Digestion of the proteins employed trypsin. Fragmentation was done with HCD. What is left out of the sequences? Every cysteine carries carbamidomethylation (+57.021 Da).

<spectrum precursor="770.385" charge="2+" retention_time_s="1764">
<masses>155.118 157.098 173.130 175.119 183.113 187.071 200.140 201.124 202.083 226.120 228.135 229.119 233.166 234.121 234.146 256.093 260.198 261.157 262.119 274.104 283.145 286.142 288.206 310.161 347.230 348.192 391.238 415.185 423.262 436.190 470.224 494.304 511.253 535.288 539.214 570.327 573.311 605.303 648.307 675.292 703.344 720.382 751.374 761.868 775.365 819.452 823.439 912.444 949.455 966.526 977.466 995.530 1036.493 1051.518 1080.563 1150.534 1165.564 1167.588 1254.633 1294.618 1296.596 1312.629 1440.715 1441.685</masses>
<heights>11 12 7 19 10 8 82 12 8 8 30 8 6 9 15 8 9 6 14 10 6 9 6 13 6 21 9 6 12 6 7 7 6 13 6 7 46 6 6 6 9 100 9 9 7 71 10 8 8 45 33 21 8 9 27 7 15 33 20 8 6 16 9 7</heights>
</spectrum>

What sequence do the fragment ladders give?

Precursor: m/z 770.385; charge: 2+; neutral mass: 1538.755 Da.

The y series goes from the C-terminus, and its starting value is water plus a proton (19.018):
y1 175.119: +156.101 = R
y2 288.206: +113.087 = L/I
y 573.311: +285.105 = residues not identified by this step
y 720.382: +147.071 = F
y 819.452: +99.070 = V
y 966.526: +147.074 = F
y 1080.563: +114.037 = N
y 1167.588: +87.025 = S
y 1254.633: +87.045 = S
From the last y ion to the whole peptide (MH+): 285.13 = maybe E + R, or V + W; order not shown

From a start of one proton (1.007), the b ions read from the N-terminal end:
b 157.098: +156.091 = maybe R, or G + V; order not shown
b 286.142: +129.044 = E

That gives {156.091}ESSNFVF{285.105}LR; these steps do not settle the rest. L is written for L/I.

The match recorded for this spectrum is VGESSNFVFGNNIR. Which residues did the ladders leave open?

156.091 = VG (calculated 156.090)
285.105 = GNN (calculated 285.107)
Its calculated mass is 1538.748 Da, and the precursor gives 1538.755.

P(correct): 0.99
Assigned peaks:
y1 175.119
y2 288.206
y5 573.311
y6 720.382
y7 819.452
y8 966.526
y9 1080.563
y10 1167.588
y11 1254.633
b2 157.098
b3 286.142
y6-NH3 703.344
b9-H2O 949.455
precursor-NH3 2+ 761.868
int(GE) 187.071
int(NI-CO) 200.140
int(SN) 202.083
int(NI) 228.135
int(GES-H2O) 256.093
int(NF) 262.119
int(GES) 274.104